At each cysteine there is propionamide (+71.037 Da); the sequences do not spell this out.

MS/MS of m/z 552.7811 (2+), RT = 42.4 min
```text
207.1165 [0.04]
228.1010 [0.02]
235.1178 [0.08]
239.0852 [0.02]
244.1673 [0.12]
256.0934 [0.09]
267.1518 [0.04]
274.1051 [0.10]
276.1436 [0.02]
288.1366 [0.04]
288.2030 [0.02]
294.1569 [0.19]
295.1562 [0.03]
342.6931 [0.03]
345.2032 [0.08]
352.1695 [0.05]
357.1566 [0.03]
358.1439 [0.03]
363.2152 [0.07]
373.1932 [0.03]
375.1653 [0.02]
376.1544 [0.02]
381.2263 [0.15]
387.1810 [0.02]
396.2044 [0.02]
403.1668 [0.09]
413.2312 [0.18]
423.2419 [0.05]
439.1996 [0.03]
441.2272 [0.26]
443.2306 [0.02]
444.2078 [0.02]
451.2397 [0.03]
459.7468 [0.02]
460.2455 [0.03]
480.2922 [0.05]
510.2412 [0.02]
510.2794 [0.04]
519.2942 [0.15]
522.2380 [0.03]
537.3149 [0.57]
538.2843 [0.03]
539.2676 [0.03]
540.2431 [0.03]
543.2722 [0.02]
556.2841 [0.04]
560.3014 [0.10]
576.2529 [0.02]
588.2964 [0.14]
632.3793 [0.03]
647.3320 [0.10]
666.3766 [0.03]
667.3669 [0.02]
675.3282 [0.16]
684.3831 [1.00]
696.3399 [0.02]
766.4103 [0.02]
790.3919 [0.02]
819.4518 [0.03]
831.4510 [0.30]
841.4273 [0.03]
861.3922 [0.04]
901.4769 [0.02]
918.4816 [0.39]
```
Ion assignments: 244.1673 (y2 +PK), 381.2263 (y3 +H), 480.2922 (y4 +V), 537.3149 (y5 +G), 684.3831 (y6 +F), 342.6931 (y6++), 831.4510 (y7 +F), 918.4816 (y8 +S), 459.7468 (y8++), 274.1051 (b3 +DAS), 861.3922 (b8), 363.2152 (y3-H2O), 667.3669 (y6-NH3), 451.2397 (y8-NH3++), 256.0934 (b3-H2O), 403.1668 (b4-H2O), 235.1178 (internal HP), 294.1569 (internal GVH), 439.1996 (internal SFFG), 441.2272 (internal FGVH)
Proposed sequence: DASFFGVHPK
Match confidence: 0.99
Modifications: none; Molecular formula: C52H73N13O14; Error: +6.9 ppm; Bonds covered: 7 of 9; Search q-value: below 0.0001; From protein: Fatty acid synthase (FASN, P49327); Position in protein: 61-70; Observed mass: 1103.548 Da; Cleavage: one end was not made by the enzyme; Order not fixed by the main ion series: D1-A2, P9-K10

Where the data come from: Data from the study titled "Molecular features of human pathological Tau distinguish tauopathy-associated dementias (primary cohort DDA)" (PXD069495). The sample under study is from Homo sapiens. The digest was prepared with trypsin. The instrument was timsTOF Pro.